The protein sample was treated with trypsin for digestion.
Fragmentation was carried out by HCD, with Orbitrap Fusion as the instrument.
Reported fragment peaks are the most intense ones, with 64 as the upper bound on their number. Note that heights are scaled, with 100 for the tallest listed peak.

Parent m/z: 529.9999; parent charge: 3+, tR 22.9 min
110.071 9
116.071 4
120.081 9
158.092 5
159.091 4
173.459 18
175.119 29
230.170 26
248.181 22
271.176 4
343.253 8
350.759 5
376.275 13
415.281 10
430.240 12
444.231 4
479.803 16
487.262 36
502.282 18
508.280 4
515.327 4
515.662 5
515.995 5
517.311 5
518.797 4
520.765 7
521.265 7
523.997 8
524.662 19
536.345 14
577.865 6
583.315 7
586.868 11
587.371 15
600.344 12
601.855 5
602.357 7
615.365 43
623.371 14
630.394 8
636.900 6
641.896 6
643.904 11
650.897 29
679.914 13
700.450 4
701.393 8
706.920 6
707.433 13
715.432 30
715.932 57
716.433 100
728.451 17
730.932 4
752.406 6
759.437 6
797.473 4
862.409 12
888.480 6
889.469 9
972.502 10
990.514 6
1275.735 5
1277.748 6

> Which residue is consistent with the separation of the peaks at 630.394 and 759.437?
Taking the difference yields 129.043, in agreement with glutamate (E), residue mass 129.043.

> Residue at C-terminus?
R = arginine.

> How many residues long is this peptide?
Length: 9 residues.

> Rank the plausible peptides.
{"(+229.16)-IK(+229.16)EEITQLR": "almost certain, 99%"}

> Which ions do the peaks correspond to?
y1 +R at 175.119, y4 +TQL at 517.311, y5 +I at 630.394, y6 +E at 759.437, y7 +E at 888.480, y8^2 +K(+229.16) at 623.371, b1 +(+229.16)-I at 343.253, b2^2 +K(+229.16) at 350.759, b3^2 +E at 415.281, b4^2 +E at 479.803, b5^2 +I at 536.345, b6^2 +T at 586.868, b7^2 +Q at 650.897, b8^2 +L at 707.433, y1-NH3 at 158.092, y2-NH3 at 271.176, b6-H2O^2 at 577.865, b7-H2O^2 at 641.896, parent-H2O^3 at 523.997, whole tag at 230.170, b6^2 M+1 at 587.371

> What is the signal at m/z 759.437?
Ion y6 is the peak at m/z 759.437: the last 6 residues (EITQLR), charge 1+.

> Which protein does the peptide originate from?
Serine/threonine-protein kinase 31 (STK31, Q9BXU1), residues 667 to 675.